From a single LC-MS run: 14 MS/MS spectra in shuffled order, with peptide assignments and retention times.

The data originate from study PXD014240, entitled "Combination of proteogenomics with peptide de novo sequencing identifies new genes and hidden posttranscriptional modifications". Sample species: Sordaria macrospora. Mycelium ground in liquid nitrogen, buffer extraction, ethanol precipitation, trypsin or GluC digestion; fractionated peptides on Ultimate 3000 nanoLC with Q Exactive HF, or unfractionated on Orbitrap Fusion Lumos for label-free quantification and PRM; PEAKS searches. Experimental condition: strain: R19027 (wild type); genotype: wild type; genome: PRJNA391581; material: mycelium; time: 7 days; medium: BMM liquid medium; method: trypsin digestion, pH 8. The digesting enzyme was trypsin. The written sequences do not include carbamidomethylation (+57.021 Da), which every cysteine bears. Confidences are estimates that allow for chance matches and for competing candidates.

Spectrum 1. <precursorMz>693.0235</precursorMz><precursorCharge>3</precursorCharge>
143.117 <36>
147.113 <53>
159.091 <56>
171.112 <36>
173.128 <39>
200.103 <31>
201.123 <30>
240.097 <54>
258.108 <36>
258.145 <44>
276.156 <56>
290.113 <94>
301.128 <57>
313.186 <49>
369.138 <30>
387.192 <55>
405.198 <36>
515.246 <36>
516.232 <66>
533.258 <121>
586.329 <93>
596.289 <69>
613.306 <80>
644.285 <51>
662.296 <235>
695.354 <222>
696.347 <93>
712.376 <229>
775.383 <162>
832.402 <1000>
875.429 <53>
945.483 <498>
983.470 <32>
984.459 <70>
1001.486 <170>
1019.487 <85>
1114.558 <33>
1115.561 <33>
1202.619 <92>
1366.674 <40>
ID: QAIWNVYGSILGIEQEEK, probability 99%
Fragment ions:
int. LG-CO: 143.117
y1: 147.113
imm. W: 159.091
int. LG: 171.112
int. SI-CO: 173.128
b2: 200.103
int. SI: 201.123
int. EQ-H2O: 240.097
int. EQ: 258.108
y2-H2O: 258.145
y2: 276.156
int. WN: 301.128
b3: 313.186
y3-H2O: 387.192
y3: 405.198
y4-H2O: 515.246
y4-NH3: 516.232
y4: 533.258
b5-NH3: 596.289
b5: 613.306
y5-H2O: 644.285
y5: 662.296
b6-NH3: 695.354
b6: 712.376
y6: 775.383
y7: 832.402
b7: 875.429
y8: 945.483
b9-H2O: 1001.486
b9: 1019.487
b10-H2O: 1114.558
b10-NH3: 1115.561
y11: 1202.619
tR = 87.5 min

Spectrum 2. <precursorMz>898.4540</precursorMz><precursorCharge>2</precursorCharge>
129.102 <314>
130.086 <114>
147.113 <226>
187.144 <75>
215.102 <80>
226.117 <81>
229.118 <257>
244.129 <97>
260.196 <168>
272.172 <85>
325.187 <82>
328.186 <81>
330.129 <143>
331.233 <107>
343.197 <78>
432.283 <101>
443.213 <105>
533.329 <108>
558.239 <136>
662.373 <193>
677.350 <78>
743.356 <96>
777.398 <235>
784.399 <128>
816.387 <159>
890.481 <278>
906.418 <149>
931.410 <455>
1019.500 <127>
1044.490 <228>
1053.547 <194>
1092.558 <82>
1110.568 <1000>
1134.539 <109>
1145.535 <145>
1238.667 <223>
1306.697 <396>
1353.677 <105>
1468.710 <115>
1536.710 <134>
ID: LDVDDKGYIDETTAIK, probability 99%
Fragment ions:
y1-H2O: 129.102
y1-NH3: 130.086
y1: 147.113
int. DV: 215.102
b2: 229.118
int. DK: 244.129
y2: 260.196
b3: 328.186
int. DVD: 330.129
y3: 331.233
y4: 432.283
b4: 443.213
y5: 533.329
b5: 558.239
y6: 662.373
y12++: 677.350
b7: 743.356
y7: 777.398
y14++: 784.399
b15-H2O++: 816.387
y8: 890.481
b8: 906.418
b9: 1019.500
y9: 1053.547
y10-H2O: 1092.558
y10: 1110.568
b10: 1134.539
y11: 1238.667
y12: 1353.677
y13: 1468.710
b14: 1536.710
tR = 44.8 min

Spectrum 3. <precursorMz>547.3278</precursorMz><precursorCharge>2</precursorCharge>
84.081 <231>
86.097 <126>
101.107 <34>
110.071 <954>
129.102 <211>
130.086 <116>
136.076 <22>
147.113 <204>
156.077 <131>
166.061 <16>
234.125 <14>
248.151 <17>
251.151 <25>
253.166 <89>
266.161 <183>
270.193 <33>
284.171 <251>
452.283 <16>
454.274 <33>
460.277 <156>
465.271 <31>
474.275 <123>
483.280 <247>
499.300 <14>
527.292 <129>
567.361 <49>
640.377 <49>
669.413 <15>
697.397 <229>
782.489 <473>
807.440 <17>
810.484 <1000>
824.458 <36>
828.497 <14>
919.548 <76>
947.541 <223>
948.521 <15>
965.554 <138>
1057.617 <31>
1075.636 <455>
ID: LRQELGLHK, probability 99%
Fragment ions:
imm. K-NH3: 84.081
imm. L/I: 86.097
imm. K: 101.107
imm. H: 110.071
y1-H2O: 129.102
y1-NH3: 130.086
y1: 147.113
int. LH: 251.151
b2-NH3: 253.166
y2-H2O: 266.161
b2: 270.193
y2: 284.171
y4: 454.274
b8-H2O++: 465.271
b8++: 474.275
a4: 499.300
b4: 527.292
y5: 567.361
b5: 640.377
b6: 697.397
a7: 782.489
y7-NH3: 807.440
b7: 810.484
y7: 824.458
a8: 919.548
b8: 947.541
tR = 7.7 min

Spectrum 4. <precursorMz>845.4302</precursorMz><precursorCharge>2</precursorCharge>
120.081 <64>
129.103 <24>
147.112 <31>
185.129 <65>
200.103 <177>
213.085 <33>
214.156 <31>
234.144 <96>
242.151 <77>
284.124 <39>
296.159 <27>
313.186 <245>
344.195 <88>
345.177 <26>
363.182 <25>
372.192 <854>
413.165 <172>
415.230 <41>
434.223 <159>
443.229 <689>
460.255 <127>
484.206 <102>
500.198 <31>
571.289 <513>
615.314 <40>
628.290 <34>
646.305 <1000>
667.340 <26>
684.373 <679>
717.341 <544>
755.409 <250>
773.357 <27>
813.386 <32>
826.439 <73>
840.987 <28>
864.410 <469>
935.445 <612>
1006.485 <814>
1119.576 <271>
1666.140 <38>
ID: (-17.03)-QFLAQLAAFAPDAESK, probability 99%
Fragment ions:
imm. F: 120.081
y1-H2O: 129.103
y1: 147.112
int. LA: 185.129
int. AQ: 200.103
int. PD: 213.085
int. QL-CO: 214.156
y2: 234.144
int. QL: 242.151
int. APD: 284.124
int. LAQ: 313.186
a3: 344.195
y3-H2O: 345.177
y3: 363.182
b3: 372.192
int. PDAE: 413.165
y4: 434.223
b4: 443.229
int. FLAQ: 460.255
int. PDAES: 500.198
b5: 571.289
y12-H2O++: 615.314
y6-H2O: 628.290
y6: 646.305
b6-NH3: 667.340
b6: 684.373
y7: 717.341
b7: 755.409
b8: 826.439
y8: 864.410
y9: 935.445
y10: 1006.485
y11: 1119.576
tR = 110.2 min

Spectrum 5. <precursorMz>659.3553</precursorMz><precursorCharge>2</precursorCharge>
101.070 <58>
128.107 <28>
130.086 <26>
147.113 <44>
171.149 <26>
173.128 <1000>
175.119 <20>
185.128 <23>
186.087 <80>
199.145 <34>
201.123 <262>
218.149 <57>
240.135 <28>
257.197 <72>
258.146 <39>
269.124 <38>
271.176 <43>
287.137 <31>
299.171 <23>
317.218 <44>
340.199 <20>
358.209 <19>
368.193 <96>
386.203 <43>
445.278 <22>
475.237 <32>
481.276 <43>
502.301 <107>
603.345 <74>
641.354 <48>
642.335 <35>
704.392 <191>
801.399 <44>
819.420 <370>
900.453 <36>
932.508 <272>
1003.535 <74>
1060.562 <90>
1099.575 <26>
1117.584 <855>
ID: TVGGALDTTGQVAK, probability 99%
Fragment ions:
imm. Q: 101.070
y1-NH3: 130.086
y1: 147.113
a2: 173.128
int. AL: 185.128
int. GQ: 186.087
b2: 201.123
y2: 218.149
b3-H2O: 240.135
b3: 258.146
int. TGQ-H2O: 269.124
int. TGQ: 287.137
int. QVA: 299.171
y3: 317.218
a5: 358.209
b5-H2O: 368.193
b5: 386.203
y4: 445.278
b6-H2O: 481.276
y5: 502.301
y6: 603.345
y7: 704.392
y8: 819.420
y9: 932.508
y10: 1003.535
y11: 1060.562
y12-H2O: 1099.575
y12: 1117.584
tR = 25.1 min

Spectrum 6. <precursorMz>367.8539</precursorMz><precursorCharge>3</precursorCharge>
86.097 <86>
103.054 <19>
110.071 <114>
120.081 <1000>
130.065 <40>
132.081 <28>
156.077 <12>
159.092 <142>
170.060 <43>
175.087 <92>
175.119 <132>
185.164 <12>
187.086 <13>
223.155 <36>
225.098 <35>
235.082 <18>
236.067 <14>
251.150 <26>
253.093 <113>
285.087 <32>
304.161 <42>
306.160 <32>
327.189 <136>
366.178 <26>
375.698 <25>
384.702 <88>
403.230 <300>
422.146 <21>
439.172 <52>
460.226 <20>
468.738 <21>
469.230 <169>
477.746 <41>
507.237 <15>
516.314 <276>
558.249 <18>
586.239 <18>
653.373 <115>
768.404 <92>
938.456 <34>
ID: FWDHIVER, probability 99%
Fragment ions:
imm. L/I: 86.097
imm. H: 110.071
imm. F: 120.081
imm. W: 159.092
y1: 175.119
int. HI-CO: 223.155
int. DH-CO: 225.098
int. HI: 251.150
int. DH: 253.093
y2: 304.161
a2: 306.160
y5++: 327.189
int. DHI: 366.178
y6-H2O++: 375.698
y6++: 384.702
y3: 403.230
int. WDH: 439.172
y7-H2O++: 468.738
y7-NH3++: 469.230
y7++: 477.746
y4: 516.314
a4: 558.249
b4: 586.239
y5: 653.373
y6: 768.404
tR = 35.1 min

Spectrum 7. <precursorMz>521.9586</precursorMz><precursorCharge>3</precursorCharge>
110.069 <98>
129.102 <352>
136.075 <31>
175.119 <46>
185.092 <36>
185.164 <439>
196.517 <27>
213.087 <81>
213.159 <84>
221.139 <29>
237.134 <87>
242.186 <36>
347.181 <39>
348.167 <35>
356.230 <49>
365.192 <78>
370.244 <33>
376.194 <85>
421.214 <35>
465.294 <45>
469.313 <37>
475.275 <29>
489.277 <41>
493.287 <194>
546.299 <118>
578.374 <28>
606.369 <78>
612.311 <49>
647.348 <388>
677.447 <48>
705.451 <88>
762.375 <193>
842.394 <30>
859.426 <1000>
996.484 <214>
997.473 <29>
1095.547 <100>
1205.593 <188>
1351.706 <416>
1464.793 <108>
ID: VLKQVHPDTGISNR, probability 99%
Fragment ions:
imm. H: 110.069
y1: 175.119
int. PD-CO: 185.092
a2: 185.164
int. PD: 213.087
b2: 213.159
int. VH: 237.134
int. LK: 242.186
int. KQV: 356.230
int. QVH: 365.192
int. LKQ: 370.244
y3: 376.194
y8-H2O++: 421.214
b4: 469.313
y4: 489.277
int. KQVH: 493.287
y5: 546.299
y11++: 612.311
y6: 647.348
y7: 762.375
y8-NH3: 842.394
y8: 859.426
y9: 996.484
y10: 1095.547
y11-H2O: 1205.593
y12: 1351.706
y13: 1464.793
tR = 10.4 min

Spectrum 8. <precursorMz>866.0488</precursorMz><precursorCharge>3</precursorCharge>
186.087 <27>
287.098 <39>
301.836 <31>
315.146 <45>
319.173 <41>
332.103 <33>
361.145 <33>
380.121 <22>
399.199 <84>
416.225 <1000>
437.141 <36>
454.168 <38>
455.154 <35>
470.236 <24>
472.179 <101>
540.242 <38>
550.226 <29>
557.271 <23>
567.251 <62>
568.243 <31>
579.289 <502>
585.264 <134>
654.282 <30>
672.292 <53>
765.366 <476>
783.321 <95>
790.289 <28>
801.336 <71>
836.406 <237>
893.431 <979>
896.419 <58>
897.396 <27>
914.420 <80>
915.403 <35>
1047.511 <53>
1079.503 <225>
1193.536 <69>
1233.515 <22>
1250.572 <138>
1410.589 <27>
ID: DGGGGQLSEIGTNCGNWGAWYPGSR, probability 99%
Fragment ions:
int. GQ: 186.087
b4: 287.098
int. WGA: 315.146
y3: 319.173
int. NCG: 332.103
y4-NH3: 399.199
y4: 416.225
b6-H2O: 454.168
b6-NH3: 455.154
b6: 472.179
a7: 557.271
b7-H2O: 567.251
y5: 579.289
b7: 585.264
b8-H2O: 654.282
b8: 672.292
y6: 765.366
b9-H2O: 783.321
b9: 801.336
y7: 836.406
y8: 893.431
b10-H2O: 896.419
b10-NH3: 897.396
b10: 914.420
y9: 1079.503
y10: 1193.536
y11: 1250.572
y12: 1410.589
tR = 75.7 min

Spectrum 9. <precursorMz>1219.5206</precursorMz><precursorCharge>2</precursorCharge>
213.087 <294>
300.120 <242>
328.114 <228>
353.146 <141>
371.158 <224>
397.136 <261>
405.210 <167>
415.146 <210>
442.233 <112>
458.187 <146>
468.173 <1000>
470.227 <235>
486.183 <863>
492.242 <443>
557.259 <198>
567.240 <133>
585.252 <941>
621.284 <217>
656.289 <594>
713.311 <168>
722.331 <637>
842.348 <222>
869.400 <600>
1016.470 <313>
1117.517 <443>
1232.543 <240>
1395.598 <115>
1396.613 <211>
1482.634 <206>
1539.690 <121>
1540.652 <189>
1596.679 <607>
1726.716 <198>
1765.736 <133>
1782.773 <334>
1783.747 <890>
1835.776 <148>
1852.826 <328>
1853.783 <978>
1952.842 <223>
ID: DPDSAVAGEGGSYDTFFTESSNGK, probability 99%
Fragment ions:
b2: 213.087
a3: 300.120
b3: 328.114
int. PDSA: 371.158
b4-H2O: 397.136
y4: 405.210
b4: 415.146
a5: 458.187
b5-H2O: 468.173
int. PDSAV: 470.227
b5: 486.183
y5: 492.242
a6: 557.259
b6-H2O: 567.240
b6: 585.252
y6: 621.284
b7: 656.289
b8: 713.311
y7: 722.331
b9: 842.348
y8: 869.400
y9: 1016.470
y10: 1117.517
y11: 1232.543
y12: 1395.598
y13: 1482.634
y15: 1596.679
y18-H2O: 1835.776
y18: 1853.783
y19: 1952.842
tR = 63.8 min

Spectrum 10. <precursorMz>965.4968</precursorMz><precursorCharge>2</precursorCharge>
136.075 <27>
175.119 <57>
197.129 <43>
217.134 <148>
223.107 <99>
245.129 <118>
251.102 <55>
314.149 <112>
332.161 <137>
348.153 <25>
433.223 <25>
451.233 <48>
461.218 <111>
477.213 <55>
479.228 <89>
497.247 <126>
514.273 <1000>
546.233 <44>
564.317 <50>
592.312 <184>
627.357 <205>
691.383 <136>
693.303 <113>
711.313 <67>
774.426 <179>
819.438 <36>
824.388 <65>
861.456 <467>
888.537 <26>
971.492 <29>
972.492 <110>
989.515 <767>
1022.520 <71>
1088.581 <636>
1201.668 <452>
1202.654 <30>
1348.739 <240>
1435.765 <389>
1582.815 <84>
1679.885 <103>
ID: SYPFSFLVQSFLPQNR, probability 99%
Fragment ions:
imm. Y: 136.075
y1: 175.119
int. PF-CO: 217.134
a2: 223.107
int. PF: 245.129
b2: 251.102
int. PFS-H2O: 314.149
int. PFS: 332.161
b3: 348.153
b4-H2O: 477.213
int. PFSF: 479.228
y4-NH3: 497.247
y4: 514.273
int. PFSFL: 592.312
y5: 627.357
int. PFSFLV: 691.383
b6-H2O: 711.313
y6: 774.426
y7: 861.456
y8-NH3: 972.492
y8: 989.515
y9: 1088.581
y10: 1201.668
y11: 1348.739
y12: 1435.765
y14: 1679.885
tR = 104.1 min

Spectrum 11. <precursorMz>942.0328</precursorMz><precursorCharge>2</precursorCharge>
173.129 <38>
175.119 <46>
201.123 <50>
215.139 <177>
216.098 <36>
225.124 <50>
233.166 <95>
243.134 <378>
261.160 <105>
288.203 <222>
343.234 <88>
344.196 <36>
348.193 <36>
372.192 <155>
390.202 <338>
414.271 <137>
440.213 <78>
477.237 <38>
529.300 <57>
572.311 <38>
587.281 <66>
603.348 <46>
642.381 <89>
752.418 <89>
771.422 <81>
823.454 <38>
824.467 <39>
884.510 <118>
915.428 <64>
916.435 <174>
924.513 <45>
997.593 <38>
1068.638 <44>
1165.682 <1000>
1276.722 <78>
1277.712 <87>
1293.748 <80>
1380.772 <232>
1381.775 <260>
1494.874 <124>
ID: ELFLSQPALLELDAPVK, probability 99%
Fragment ions:
int. LS-CO: 173.129
int. LS: 201.123
a2: 215.139
int. SQ: 216.098
b2-H2O: 225.124
int. LF-CO: 233.166
b2: 243.134
int. LF: 261.160
y3: 343.234
int. FLS: 348.193
b3-H2O: 372.192
b3: 390.202
y4: 414.271
y5: 529.300
b5-H2O: 572.311
y6: 642.381
y7: 771.422
y8: 884.510
y9: 997.593
y10: 1068.638
y11: 1165.682
y12-NH3: 1276.722
y12: 1293.748
y13: 1380.772
y13 isotope: 1381.775
tR = 91.9 min

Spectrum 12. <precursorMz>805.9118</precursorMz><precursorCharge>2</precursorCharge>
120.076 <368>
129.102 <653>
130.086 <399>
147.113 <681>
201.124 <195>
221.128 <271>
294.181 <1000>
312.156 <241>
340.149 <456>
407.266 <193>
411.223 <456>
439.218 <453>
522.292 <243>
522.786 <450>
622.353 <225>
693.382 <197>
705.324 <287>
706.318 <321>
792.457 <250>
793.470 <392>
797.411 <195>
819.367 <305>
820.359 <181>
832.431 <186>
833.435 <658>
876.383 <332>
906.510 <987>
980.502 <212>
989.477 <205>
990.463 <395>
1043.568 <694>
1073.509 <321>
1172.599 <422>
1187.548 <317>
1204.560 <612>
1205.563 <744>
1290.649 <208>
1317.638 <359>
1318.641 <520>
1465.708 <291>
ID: (-17.03)-QDIVEHNGLTNLFK, probability 99%
Fragment ions:
y1-H2O: 129.102
y1-NH3: 130.086
y1: 147.113
y2: 294.181
a3: 312.156
b3: 340.149
y3: 407.266
a4: 411.223
b4: 439.218
y9++: 522.292
y5: 622.353
b6: 705.324
y7: 792.457
precursor-NH3++: 797.411
b7: 819.367
b8: 876.383
y8: 906.510
b9: 989.477
y9: 1043.568
b10-NH3: 1073.509
y10: 1172.599
b11-NH3: 1187.548
b11: 1204.560
b11 isotope: 1205.563
b12: 1317.638
b12 isotope: 1318.641
tR = 70.8 min

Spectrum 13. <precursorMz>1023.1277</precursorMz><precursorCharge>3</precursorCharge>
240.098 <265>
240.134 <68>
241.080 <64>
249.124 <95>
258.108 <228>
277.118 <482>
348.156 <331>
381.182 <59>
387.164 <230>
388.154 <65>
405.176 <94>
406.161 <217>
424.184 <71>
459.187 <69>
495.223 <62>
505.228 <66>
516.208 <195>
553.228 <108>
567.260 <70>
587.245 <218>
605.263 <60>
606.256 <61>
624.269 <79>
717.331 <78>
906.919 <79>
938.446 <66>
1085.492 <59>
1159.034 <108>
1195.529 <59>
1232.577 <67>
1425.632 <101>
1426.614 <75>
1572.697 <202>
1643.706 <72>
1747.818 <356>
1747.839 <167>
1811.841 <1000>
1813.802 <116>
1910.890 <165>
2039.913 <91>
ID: EQFEAFFEEVPAAFTEQEKNEWM(+15.99)SK, probability 99%
Fragment ions:
b2-H2O: 240.098
int. PAA: 240.134
b2-NH3: 241.080
int. FT: 249.124
b2: 258.108
int. FE: 277.118
int. FEA: 348.156
y3: 381.182
b3-H2O: 387.164
b3-NH3: 388.154
b3: 405.176
int. FEE: 406.161
int. FFE: 424.184
int. FEAF: 495.223
int. FEEV: 505.228
b4-H2O: 516.208
int. FFEE: 553.228
y4: 567.260
b5-H2O: 587.245
b5: 605.263
y7: 938.446
y9: 1195.529
y11: 1425.632
y12: 1572.697
y13: 1643.706
y15-CH4SO: 1747.839
y15: 1811.841
y16: 1910.890
y17: 2039.913
tR = 85.8 min

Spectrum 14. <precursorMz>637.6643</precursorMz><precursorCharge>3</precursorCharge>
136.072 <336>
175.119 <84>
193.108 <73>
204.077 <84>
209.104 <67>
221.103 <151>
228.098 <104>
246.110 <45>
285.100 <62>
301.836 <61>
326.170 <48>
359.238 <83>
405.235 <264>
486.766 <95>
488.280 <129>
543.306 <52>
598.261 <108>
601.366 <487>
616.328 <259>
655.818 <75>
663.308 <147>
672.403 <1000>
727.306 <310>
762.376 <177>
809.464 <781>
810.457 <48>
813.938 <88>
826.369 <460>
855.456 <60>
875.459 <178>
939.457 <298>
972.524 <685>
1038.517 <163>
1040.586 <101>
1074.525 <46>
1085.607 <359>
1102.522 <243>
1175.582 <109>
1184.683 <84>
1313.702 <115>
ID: HM(+15.99)EALEVLYHALELAR, probability 99%
Fragment ions:
y1: 175.119
int. HA: 209.104
b2-CH4SO: 221.103
b2: 285.100
y3: 359.238
y7++: 405.235
y8++: 486.766
y4: 488.280
y9++: 543.306
b5: 598.261
y5: 601.366
precursor-CH4SO+++: 616.328
b11++: 655.818
b6-CH4SO: 663.308
y6: 672.403
b6: 727.306
b7-CH4SO: 762.376
y7: 809.464
y14++: 813.938
b7: 826.369
b8-CH4SO: 875.459
b8: 939.457
y8: 972.524
b9-CH4SO: 1038.517
a9: 1074.525
y9: 1085.607
b9: 1102.522
b10-CH4SO: 1175.582
y10: 1184.683
y11: 1313.702
tR = 79.8 min